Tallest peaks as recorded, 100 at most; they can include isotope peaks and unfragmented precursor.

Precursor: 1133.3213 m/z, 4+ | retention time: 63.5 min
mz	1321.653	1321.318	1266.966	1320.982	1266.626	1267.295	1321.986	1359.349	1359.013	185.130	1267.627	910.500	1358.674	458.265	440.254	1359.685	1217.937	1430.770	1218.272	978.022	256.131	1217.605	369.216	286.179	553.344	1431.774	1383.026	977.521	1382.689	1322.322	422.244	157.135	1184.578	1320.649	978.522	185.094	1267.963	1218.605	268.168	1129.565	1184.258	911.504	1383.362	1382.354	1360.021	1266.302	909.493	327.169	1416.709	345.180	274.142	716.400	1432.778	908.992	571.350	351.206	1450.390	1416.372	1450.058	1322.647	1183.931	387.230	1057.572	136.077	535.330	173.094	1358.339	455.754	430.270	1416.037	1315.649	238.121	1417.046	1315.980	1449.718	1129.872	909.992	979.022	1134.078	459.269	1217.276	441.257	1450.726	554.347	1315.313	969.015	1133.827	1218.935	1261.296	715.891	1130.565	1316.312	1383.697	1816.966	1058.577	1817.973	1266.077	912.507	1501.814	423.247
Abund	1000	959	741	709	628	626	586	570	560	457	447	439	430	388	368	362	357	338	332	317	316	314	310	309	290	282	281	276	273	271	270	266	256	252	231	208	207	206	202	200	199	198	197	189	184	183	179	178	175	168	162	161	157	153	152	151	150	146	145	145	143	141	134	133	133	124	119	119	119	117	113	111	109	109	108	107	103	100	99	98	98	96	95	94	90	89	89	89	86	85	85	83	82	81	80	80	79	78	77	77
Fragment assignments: 136.077: imm. Y, 157.135: a2, 173.094: internal AT, 185.130: b2, 256.131: internal ATT-H2O, 268.168: b3-H2O, 274.142: internal ATT, 286.179: b3, 345.180: internal ATTA, 369.216: b4-H2O, 387.230: b4, 430.270: a5, 440.254: b5-H2O, 441.257: b5-H2O isotope, 455.754: y7++, 458.265: b5, 459.269: b5 isotope, 553.344: b6-H2O, 554.347: b6-H2O isotope, 571.350: b6, 715.891: y11++, 716.400: b7-H2O, 908.992: y15++, 909.493: y15++ isotope, 909.992: y15++ 2nd isotope, 910.500: y7, 911.504: y7 isotope, 912.507: y7 2nd isotope, 969.015: y16-NH3++, 977.521: y16++, 978.022: y16++ isotope, 978.522: y16++ 2nd isotope, 979.022: y16++ 3rd isotope, 1057.572: y8, 1058.577: y8 isotope, 1217.276: y30+++, 1217.605: y30+++ isotope, 1217.937: y30+++ 2nd isotope, 1218.272: y30+++ 3rd isotope, 1266.302: y31+++, 1266.626: y31+++ isotope, 1266.966: y31+++ 2nd isotope, 1267.295: y31+++ 3rd isotope, 1320.649: y32+++, 1320.982: y32+++ isotope, 1321.318: y32+++ 2nd isotope, 1321.653: y32+++ 3rd isotope, 1358.339: y33+++, 1358.674: y33+++ isotope, 1359.013: y33+++ 2nd isotope, 1359.349: y33+++ 3rd isotope, 1430.770: y11, 1431.774: y11 isotope, 1432.778: y11 2nd isotope, 1501.814: y12, 1816.966: y15, 1817.973: y15 isotope
Putative IDs:
1) LATTALYFTYSALEEEMERNKDHPAFAPLYFPMELHRK, 0.90
Elemental formula: C208H309N51O59S2; Theoretical neutral mass: 4529.2188 Da; Error: +8.2 ppm; Intensity explained: 68%; Protein match: Heme oxygenase 2 (HMOX2, P30519); Residues: 69-106; Organism: Homo sapiens; Residues whose order the peaks leave open: L1-A2, T9-D22, P24-F26, P28-Y30, P32-K38

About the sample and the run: Source species: Homo sapiens. Enzyme: trypsin. The data were collected using HCD fragmentation.